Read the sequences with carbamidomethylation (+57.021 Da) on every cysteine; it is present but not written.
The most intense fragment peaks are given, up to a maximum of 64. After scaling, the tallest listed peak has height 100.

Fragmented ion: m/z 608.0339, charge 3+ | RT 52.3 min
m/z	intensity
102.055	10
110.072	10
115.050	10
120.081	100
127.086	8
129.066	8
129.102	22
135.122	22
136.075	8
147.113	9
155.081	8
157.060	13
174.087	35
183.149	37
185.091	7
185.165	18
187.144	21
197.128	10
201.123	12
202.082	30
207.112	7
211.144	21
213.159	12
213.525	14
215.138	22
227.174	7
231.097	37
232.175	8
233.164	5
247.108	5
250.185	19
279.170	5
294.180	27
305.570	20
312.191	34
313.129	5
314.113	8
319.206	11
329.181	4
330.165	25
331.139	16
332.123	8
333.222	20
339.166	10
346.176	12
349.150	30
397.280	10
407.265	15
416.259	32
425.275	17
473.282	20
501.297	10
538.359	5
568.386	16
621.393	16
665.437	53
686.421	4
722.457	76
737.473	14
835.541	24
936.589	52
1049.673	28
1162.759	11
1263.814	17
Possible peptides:
* NSFPITIITLGPPSK(+6.02)PK(+6.02) (99%)
PTMs: a heavy SILAC label on K15 and a heavy SILAC label on K17 | Elemental formula: C73[13C]12H140N20O23 | Monoisotopic mass: 1821.0803 Da | Bond coverage: 11 of 16 | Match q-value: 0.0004 | From protein: Titin (Ttn, A2ASS6) | Position in protein: 29434-29450 | Protein's organism: Mus musculus | Stretches of unproven order: N1-S2, P4-I5, P13-K15, P16-K17
Explained peaks: 120.081 -> imm F, 722.457 -> y7+, 665.437 -> y6+, 936.589 -> y9+, 183.149 -> PI-CO internal, 174.087 -> a2+, 312.191 -> PIT internal, 416.259 -> PPSK(+6.02) internal, 349.150 -> b3+, 202.082 -> b2+, 1049.673 -> y10+, 294.180 -> PIT-H2O internal, 835.541 -> y8+, 135.122 -> y1-H2O+, 215.138 -> IT internal, 211.144 -> PI internal, 187.144 -> IT-CO internal, 333.222 -> y6++, 250.185 -> y2+, 425.275 -> PITI internal, 1263.814 -> y12+, 568.386 -> y5+, 331.139 -> b3-H2O+, 737.473 -> y14++, 1162.759 -> y11+, 319.206 -> PSK(+6.02) internal, 339.166 -> GPPS internal, 197.128 -> IT-H2O internal, 127.086 -> GP-CO internal, 232.175 -> y2-H2O+, 332.123 -> b3-NH3+, 155.081 -> GP internal, 227.174 -> II internal, 185.091 -> PS internal, 538.359 -> PITII internal

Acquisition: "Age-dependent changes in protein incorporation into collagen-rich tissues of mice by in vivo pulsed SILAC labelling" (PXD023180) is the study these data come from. In terms of species, the sample is from Mus musculus. Recorded for this sample: treatment: pulsed SILAC heavy lysine diet. Proteins were proteolysed with trypsin. Fragmented by HCD.